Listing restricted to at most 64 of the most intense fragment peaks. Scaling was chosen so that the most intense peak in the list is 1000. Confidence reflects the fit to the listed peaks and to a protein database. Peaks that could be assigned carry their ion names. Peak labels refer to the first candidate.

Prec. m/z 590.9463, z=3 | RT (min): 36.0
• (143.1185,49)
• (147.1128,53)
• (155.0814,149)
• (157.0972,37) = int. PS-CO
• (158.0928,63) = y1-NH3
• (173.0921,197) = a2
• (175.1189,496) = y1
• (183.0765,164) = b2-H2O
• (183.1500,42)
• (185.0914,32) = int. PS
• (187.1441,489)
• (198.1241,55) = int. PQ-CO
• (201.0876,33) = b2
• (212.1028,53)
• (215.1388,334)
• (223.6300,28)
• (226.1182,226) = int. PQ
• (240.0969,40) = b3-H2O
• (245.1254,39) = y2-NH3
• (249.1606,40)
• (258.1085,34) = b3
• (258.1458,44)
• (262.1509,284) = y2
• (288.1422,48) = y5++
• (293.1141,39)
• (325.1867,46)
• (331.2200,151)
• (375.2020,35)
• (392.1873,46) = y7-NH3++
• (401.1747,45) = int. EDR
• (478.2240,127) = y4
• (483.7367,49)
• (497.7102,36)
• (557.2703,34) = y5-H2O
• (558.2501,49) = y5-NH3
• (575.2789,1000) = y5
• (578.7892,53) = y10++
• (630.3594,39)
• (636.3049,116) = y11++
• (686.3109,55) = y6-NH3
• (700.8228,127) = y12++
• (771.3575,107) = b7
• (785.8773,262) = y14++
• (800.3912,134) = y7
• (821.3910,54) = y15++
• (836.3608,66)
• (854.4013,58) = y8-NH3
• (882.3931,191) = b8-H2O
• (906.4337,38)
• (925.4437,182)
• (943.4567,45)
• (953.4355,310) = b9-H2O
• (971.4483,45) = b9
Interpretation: EAGLEDREAPQPSESR (0.99)
Monoisotopic mass: 1769.8180 Da
Explained intensity: 69%
Cleavages seen: 12 of 15
From protein: Coiled-coil domain 40 molecular ruler complex subunit (CCDC40, F7D5T3)
Order taken from the database: E8-A9, P10-Q11, S13-E14

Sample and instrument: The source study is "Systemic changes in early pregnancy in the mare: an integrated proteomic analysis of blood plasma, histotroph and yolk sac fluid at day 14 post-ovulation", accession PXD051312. The analysed material came from Equus caballus. Enzymatic digestion was performed using trypsin. Fragment ions were generated by HCD.